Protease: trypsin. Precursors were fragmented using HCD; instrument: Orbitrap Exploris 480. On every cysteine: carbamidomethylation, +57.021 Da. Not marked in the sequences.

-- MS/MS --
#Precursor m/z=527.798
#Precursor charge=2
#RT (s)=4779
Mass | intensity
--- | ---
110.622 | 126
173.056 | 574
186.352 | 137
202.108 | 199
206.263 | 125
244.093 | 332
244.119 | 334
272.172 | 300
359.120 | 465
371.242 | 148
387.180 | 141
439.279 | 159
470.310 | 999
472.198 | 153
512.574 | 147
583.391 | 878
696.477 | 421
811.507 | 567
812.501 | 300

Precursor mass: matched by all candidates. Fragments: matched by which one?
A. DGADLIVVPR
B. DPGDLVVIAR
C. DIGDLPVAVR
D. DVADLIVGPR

Candidate A, DGADLIVVPR. Matched fragment ions of the b and y series: 9 for A, 0 for B, 0 for C and 1 for D.

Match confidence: near certain
Interpreted peaks: 272.172 [y2] | 371.242 [y3] | 470.310 [y4] | 583.391 [y5] | 696.477 [y6] | 811.507 [y7] | 173.056 [b2] | 244.093 [b3] | 359.120 [b4]